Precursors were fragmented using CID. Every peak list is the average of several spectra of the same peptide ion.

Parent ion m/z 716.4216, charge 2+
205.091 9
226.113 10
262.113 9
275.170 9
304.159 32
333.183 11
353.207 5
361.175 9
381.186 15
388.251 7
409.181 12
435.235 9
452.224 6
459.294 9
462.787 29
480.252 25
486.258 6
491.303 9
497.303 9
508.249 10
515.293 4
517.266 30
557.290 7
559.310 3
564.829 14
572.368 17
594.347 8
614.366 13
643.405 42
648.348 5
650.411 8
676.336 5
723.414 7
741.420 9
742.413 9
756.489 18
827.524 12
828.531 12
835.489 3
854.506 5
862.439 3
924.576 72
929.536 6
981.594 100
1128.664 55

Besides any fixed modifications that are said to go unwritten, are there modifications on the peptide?
No.

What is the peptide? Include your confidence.
GFVFGPAIALAIGAK
Probability: 99%

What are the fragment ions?
981.594 (y11), 924.576 (y10), 1128.664 (y12), 643.405 (y7), 304.159 (b3), 462.787 (y10++), 480.252 (a5), 756.489 (y8), 572.368 (y6), 564.829 (y12++), 614.366 (y13++), 828.531 (y9 isotope), 827.524 (y9), 508.249 (b5), 226.113 (internal-GPA), 491.303 (y11++), 205.091 (b2), 275.170 (y3), 388.251 (y4), 353.207 (internal-PAIA), 676.336 (b7), 648.348 (a7)

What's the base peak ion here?
m/z 981.594 corresponds to y11, i.e. the last 11 residues (GPAIALAIGAK), charge 1+.